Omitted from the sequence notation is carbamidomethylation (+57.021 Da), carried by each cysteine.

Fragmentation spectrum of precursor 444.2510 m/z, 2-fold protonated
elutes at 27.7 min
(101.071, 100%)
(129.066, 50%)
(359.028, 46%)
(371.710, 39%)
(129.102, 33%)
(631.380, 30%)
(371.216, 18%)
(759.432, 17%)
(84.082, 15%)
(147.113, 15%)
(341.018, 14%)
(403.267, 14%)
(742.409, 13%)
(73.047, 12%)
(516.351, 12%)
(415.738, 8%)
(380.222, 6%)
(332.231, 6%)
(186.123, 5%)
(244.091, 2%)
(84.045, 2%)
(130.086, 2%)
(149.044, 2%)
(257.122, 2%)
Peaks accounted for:
m/z 147.11: y(1)
m/z 332.23: y(3)
m/z 403.27: y(4)
m/z 516.35: y(5)
m/z 631.38: y(6)
m/z 759.43: y(7)
m/z 380.22: y(7)(2+)
m/z 415.74: y(8)(2+)
m/z 129.07: b(2)
m/z 257.12: b(3)
m/z 129.10: y(1)-H2O
m/z 130.09: y(1)-NH3
m/z 742.41: y(7)-NH3
m/z 371.22: y(7)-H2O(2+)
m/z 371.71: y(7)-NH3(2+)
m/z 101.07: a(2)
m/z 186.12: int(GK)
m/z 244.09: int(QD)
m/z 84.05: imm(Q-NH3)
m/z 84.08: imm(K-NH3)
Best candidate: GAQDLAGKK [0.99]
Modifications: none | Chemical formula: C37H66N12O13 | Monoisotopic mass: 886.4872 Da | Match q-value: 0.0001 | Protein match: Periplasmic cystine-binding protein (fliY, Q88RA6) | Species: Pseudomonas putida

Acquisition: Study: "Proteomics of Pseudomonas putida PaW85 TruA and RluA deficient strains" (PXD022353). Sample: Pseudomonas putida KT2440. Sample conditions: strain: PaW85 (KT2440 isogenic); material: whole cells; genotype: wild type; medium: M9 glucose + casamino acids; time: mid-log phase. Digestion was done with trypsin. Analysis was carried out on LTQ Orbitrap XL.